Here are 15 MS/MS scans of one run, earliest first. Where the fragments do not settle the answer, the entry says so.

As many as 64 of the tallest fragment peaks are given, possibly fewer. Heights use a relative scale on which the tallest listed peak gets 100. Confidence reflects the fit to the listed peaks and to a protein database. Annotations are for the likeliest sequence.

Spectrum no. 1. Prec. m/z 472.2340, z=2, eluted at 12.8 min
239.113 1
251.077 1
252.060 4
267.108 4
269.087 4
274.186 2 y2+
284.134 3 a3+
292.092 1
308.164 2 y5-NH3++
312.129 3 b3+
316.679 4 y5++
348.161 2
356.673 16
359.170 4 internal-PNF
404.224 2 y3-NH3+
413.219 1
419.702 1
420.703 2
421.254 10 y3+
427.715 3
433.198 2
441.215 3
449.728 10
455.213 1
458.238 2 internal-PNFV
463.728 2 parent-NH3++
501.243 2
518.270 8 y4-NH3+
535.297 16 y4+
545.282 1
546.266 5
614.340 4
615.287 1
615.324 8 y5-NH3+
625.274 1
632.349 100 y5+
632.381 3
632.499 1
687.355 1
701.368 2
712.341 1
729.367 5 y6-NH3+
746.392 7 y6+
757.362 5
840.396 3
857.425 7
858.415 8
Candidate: NT(-h2o)NPNFVR (prob. 0.90)
Chemical formula: C41H62N14O12
Order taken from the database: N1-T2, V7-R8

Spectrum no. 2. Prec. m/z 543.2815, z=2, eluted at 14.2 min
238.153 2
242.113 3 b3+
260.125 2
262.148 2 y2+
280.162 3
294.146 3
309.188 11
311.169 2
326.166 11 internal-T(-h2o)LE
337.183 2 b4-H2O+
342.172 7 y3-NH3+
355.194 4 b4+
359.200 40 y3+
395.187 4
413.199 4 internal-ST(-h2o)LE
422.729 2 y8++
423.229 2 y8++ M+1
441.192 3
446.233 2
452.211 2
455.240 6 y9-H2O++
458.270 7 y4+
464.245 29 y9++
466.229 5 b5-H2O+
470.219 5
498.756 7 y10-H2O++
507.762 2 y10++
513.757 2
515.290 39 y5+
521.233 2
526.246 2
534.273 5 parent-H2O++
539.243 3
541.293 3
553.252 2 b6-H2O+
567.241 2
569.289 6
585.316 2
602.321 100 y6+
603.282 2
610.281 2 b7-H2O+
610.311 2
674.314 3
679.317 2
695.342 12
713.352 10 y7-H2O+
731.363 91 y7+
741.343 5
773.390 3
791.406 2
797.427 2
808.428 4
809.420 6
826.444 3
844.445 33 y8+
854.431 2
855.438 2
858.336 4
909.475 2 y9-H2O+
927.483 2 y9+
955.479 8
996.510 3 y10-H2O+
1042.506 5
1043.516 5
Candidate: AST(-h2o)LESGVPSR (prob. 0.90)
Chemical formula: C45H76N14O17
Order taken from the database: S10-R11

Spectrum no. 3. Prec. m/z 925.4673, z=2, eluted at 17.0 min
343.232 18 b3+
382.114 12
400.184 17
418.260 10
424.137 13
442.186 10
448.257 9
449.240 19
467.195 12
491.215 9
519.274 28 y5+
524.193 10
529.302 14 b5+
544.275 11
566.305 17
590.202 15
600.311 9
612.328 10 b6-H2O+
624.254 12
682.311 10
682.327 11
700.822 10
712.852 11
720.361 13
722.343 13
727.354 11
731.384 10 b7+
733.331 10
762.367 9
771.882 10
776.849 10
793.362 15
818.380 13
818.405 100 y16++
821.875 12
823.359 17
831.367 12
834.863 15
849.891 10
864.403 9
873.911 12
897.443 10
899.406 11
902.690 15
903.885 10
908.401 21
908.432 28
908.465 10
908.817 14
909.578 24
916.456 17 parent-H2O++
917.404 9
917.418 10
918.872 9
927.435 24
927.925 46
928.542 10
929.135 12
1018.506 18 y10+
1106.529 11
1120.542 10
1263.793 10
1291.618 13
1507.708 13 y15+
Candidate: TLKGETTTE(me)AVDAATAEK (prob. 0.20); alternatively TLKGETTTEAVD(me)AATAEK (prob. 0.15)

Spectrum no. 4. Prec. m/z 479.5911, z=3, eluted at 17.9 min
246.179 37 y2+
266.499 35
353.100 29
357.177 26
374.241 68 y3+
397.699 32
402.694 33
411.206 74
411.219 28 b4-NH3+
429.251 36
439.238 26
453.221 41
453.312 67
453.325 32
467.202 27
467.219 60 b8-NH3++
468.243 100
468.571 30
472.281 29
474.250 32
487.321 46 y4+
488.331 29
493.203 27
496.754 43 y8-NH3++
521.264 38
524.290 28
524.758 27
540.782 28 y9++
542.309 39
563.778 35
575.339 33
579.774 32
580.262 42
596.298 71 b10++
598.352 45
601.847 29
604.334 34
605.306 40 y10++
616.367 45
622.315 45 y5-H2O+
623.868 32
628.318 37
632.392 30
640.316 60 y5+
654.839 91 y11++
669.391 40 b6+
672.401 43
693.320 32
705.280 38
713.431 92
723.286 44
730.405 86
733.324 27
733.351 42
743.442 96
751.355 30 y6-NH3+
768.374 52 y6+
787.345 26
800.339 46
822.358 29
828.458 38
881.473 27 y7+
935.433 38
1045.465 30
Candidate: KVEAQLQELQVK + an aluminium ion in place of three protons (+23.958 Da) (site open) (prob. 0.90)
Taxon: Homo sapiens

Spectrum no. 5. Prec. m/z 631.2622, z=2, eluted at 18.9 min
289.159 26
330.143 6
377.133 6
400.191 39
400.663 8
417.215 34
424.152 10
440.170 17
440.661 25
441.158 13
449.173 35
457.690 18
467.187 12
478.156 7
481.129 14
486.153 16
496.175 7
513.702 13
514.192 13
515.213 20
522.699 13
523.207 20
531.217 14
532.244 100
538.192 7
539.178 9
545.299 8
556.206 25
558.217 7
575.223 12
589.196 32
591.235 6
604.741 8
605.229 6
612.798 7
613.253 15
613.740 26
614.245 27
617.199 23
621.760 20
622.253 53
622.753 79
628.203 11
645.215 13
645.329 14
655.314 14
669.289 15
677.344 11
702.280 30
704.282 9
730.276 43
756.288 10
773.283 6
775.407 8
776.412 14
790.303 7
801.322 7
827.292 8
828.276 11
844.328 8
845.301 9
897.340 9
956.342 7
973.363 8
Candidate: no peptide assigned

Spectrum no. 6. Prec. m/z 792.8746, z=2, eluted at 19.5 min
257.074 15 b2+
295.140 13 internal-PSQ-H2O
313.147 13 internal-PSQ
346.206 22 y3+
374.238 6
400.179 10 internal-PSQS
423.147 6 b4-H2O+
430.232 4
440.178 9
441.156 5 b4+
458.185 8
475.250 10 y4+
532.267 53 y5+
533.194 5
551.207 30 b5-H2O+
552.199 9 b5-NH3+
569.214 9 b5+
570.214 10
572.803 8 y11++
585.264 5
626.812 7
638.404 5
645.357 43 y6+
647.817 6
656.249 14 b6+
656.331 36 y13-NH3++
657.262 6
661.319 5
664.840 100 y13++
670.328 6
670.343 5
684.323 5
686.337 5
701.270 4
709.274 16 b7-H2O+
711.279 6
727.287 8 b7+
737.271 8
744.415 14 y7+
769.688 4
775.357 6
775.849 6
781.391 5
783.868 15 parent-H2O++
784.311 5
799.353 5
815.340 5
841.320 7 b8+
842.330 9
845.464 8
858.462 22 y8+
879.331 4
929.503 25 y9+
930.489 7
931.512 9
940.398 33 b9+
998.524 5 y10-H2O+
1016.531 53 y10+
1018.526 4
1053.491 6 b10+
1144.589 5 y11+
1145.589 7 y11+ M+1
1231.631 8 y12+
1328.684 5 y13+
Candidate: (+26)-DDPSQSANVLGEAQK (prob. 0.85)
Taxon: Staphylococcus aureus
Order taken from the database: D1-D2, A13-K15

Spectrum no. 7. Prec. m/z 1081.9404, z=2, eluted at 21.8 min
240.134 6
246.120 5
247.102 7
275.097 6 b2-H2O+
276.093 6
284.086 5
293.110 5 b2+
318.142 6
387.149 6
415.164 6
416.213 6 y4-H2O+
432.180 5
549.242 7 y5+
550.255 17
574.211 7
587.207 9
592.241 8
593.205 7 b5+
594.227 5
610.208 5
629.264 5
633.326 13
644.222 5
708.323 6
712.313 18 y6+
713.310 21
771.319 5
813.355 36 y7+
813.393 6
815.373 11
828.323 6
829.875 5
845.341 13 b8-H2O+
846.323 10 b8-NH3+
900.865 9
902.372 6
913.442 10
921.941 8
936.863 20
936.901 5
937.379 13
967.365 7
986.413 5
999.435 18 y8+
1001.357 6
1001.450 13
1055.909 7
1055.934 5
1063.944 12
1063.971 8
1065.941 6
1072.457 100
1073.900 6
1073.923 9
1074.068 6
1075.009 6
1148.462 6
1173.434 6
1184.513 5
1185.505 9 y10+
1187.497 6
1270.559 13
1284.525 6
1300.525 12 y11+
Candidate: Q(deam)YANDNGVDGEWTYDDATK (prob. 0.45); alternatively QYANDN(deam)GVDGEWTYDDATK (prob. 0.40)
Taxon: Streptococcus sp.

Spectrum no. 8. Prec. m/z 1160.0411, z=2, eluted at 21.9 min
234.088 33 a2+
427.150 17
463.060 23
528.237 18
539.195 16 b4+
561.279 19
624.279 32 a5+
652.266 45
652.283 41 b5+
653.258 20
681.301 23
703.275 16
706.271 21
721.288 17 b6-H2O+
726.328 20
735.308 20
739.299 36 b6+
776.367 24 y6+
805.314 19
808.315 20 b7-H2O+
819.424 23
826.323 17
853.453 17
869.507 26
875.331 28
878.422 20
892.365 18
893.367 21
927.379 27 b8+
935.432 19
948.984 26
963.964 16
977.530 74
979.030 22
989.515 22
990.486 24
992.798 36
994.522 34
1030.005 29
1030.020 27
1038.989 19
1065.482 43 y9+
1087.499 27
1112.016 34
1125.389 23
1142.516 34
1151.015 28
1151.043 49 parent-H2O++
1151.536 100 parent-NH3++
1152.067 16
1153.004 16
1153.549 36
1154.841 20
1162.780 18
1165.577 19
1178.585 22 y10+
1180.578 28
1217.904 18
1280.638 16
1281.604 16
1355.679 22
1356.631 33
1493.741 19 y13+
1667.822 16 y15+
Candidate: C(cam)TYNLSSTLTLTSTQYNSHK (prob. 0.75)

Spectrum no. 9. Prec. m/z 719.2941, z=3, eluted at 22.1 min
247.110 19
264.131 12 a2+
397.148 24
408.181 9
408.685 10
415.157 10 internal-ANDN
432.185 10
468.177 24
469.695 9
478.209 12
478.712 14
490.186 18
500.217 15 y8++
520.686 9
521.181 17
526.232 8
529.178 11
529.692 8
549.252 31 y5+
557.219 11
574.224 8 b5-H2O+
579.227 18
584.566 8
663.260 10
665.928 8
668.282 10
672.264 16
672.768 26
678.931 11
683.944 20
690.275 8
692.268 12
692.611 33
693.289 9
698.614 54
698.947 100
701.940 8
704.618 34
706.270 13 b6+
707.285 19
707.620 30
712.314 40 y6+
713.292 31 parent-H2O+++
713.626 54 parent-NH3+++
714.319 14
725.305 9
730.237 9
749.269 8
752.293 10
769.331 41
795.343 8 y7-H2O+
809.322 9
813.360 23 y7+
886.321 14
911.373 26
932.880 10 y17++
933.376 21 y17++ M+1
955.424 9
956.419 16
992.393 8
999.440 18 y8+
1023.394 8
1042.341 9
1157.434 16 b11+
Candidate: QYANDNGVDGVWTYDDATK + an aluminium ion in place of three protons (+23.958 Da) (site open) (prob. 0.40)

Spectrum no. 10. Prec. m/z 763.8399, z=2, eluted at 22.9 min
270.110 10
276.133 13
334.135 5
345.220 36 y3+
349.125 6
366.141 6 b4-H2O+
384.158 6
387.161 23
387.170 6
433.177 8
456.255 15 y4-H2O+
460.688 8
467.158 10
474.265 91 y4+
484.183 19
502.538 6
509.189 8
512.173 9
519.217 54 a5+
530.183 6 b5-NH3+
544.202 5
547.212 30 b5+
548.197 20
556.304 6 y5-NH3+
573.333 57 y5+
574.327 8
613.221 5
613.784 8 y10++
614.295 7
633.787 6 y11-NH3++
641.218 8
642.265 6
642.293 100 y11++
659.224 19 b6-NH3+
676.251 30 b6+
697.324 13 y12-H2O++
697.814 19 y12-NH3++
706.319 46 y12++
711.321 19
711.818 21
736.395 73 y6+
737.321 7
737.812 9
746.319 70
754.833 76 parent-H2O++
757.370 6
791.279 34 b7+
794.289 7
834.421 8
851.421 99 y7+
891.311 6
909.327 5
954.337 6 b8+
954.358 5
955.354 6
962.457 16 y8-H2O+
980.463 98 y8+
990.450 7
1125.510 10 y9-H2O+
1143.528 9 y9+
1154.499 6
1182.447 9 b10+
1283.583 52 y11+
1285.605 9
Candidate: DQGT(-h2o)YEDYVEGLR (prob. 0.90)
Chemical formula: C66H95N17O25
Taxon: Homo sapiens
Order taken from the database: G11-R13

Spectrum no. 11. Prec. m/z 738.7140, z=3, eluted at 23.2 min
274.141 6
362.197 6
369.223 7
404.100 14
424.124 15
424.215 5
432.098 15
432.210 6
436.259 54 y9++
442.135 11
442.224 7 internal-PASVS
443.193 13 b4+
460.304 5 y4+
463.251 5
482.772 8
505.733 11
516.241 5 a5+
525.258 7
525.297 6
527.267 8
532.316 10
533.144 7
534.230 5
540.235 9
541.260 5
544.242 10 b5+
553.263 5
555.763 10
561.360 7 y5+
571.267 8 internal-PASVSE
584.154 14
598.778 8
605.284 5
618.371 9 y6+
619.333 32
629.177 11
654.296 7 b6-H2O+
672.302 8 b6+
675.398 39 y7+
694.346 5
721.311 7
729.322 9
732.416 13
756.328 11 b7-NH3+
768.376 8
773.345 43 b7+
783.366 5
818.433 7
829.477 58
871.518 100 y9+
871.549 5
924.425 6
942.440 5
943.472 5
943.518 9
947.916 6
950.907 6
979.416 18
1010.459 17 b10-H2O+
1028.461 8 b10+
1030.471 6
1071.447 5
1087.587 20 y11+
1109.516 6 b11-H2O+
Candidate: D(-h2o)VVM(ox)TQTPASVSEPVGGTVTIK (prob. 0.30); alternatively DVVM(ox)T(-h2o)QTPASVSEPVGGTVTIK (prob. 0.05)

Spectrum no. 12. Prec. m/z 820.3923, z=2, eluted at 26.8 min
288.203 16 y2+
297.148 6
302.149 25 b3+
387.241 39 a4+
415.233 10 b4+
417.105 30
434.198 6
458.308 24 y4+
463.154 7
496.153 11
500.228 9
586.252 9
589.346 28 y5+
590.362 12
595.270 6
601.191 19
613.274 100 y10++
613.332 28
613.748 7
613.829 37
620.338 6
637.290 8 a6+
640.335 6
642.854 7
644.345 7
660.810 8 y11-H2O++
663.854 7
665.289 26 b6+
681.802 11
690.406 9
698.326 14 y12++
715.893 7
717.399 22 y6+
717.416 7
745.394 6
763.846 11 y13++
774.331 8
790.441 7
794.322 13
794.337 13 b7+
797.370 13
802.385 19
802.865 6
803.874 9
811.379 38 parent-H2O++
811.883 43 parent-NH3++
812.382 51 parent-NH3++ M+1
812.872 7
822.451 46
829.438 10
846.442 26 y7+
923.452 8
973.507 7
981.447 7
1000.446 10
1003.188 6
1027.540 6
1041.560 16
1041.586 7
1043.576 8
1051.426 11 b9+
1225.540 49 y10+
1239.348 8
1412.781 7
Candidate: IMGIPEEEQMGLLR + an aluminium ion in place of three protons (+23.958 Da) (site open) (prob. 0.90)
Taxon: Homo sapiens

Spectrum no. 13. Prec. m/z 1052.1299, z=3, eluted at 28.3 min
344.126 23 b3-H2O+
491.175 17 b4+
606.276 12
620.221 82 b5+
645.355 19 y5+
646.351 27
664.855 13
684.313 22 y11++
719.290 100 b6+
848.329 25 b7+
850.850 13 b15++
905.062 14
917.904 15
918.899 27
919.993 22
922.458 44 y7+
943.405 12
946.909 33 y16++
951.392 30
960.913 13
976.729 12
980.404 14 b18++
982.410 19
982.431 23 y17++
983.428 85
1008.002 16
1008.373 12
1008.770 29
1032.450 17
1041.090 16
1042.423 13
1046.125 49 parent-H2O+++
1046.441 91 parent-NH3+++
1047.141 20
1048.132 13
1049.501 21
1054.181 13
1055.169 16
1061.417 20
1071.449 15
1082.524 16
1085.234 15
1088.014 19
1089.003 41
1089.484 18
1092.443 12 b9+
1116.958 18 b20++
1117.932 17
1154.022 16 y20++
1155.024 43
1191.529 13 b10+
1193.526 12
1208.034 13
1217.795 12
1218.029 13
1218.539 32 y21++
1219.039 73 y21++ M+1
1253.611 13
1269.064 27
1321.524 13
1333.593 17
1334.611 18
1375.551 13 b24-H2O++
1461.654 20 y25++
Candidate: MTEEEVEMLVAGHEDSN(deam)GC(cam)INYEELVR (prob. 0.60); alternatively MTEEEVEMLVAGHEDSNGC(cam)INYEELVR at M+1 (prob. 0.05)

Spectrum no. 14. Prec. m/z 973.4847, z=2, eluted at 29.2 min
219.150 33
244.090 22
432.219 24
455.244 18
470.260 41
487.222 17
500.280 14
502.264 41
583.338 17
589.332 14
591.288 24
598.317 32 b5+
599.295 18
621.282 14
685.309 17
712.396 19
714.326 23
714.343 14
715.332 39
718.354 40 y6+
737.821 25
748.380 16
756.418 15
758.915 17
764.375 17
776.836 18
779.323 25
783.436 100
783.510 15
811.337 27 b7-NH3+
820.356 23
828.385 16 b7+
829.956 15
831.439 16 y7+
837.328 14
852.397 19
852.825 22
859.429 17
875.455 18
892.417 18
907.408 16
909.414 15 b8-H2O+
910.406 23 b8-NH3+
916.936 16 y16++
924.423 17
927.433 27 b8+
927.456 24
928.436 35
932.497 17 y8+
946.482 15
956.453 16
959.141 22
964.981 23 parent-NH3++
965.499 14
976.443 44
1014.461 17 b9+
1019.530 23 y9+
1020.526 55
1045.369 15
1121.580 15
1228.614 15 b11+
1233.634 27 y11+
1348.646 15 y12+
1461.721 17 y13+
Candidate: LQNELDN(deam)VSTLLEEAEK (prob. 0.90)
Chemical formula: C82H136N20O34
Taxon: Homo sapiens
Order taken from the database: Q2-E4, L12-K17

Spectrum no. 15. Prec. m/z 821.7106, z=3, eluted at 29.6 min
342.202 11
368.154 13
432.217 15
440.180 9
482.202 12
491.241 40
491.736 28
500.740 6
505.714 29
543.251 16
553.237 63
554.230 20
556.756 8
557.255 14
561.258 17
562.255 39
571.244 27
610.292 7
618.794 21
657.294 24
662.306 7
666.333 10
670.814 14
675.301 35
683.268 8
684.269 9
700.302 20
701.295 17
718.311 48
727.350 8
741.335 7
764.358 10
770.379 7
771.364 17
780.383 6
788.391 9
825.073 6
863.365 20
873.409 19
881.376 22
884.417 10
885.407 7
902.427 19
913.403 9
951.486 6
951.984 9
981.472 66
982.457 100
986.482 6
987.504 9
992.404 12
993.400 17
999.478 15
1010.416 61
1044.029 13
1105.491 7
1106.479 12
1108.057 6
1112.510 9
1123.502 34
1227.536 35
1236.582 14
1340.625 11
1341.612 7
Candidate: no confident match

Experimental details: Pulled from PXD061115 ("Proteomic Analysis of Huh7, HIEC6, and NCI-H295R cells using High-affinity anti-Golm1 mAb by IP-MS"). Species of origin: Homo sapiens. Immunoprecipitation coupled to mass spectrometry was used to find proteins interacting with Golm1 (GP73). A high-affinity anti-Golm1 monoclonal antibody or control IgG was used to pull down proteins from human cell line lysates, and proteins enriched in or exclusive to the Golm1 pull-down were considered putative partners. Conditions of this sample: strain: NCI-H295R; treatment: control IgG pull-down; extract: immunoprecipitation. Proteolytic enzyme: trypsin. The data come from Bruker Daltonics timsTOF series.